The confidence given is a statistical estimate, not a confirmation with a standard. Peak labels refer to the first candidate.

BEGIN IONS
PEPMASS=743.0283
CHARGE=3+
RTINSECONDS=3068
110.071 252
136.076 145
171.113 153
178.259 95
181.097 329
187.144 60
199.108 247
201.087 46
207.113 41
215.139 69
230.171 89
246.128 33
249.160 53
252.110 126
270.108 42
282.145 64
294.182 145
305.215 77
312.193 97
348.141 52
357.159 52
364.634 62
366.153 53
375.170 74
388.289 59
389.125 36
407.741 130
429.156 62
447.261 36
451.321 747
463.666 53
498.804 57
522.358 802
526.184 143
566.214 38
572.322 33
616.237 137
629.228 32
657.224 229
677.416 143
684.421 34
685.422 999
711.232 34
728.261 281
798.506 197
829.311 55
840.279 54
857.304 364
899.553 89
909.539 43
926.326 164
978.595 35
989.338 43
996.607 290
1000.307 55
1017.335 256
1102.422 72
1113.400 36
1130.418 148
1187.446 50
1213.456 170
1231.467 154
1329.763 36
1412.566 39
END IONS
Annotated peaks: 110.071 Imm-H | 136.076 Imm-Y | 171.113 int. TP-CO | 181.097 int. TP-H2O | 187.144 int. LT-CO | 199.108 int. TP | 201.087 int. AE | 215.139 int. LT | 252.110 b2 | 294.182 int. LTP-H2O | 305.215 whole tag | 312.193 int. LTP | 348.141 b3-H2O | 357.159 int. C[Carbamidomethyl]LT-H2O | 364.634 b6²⁺ | 366.153 b3 | 375.170 int. C[Carbamidomethyl]LT | 389.125 int. NNC[Carbamidomethyl] | 429.156 b7²⁺ | 451.321 y1 | 498.804 y6²⁺ | 522.358 y2 | 526.184 b4 | 616.237 b10²⁺ | 629.228 a5 | 657.224 b5 | 685.422 y3 | 711.232 b6-NH3 | 728.261 b6 | 798.506 y4 | 829.311 a7 | 840.279 b7-NH3 | 857.304 b7 | 899.553 y5 | 978.595 y6-H2O | 989.338 a8 | 996.607 y6 | 1000.307 b8-NH3 | 1017.335 b8 | 1102.422 a9 | 1113.400 b9-NH3 | 1130.418 b9 | 1213.456 b10-H2O | 1231.467 b10
Candidate sequences:
- HNNC[Carbamidomethyl]MAEC[Carbamidomethyl]LTPTIYAK[TMTpro], 99%
Elemental formula: C88[13C]7H152N24[15N]2O29S3
Theoretical neutral mass: 2226.0556 Da
Intensity explained: 86%
Backbone bonds with an ion: 14 of 15
Protein: Creatine kinase S-type, mitochondrial (Ckmt2, Q6P8J7)
Protein positions: 60-75
Species: Mus musculus
Residues the ladder does not order: H1-N2

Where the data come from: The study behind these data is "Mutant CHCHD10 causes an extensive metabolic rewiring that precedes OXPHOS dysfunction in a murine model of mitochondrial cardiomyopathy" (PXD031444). The sample material stems from Mus musculus. Conditions of this sample: material: heart. Cleaved with trypsin. The peptide ions were fragmented by HCD; the mass spectrometer was Orbitrap Fusion Lumos.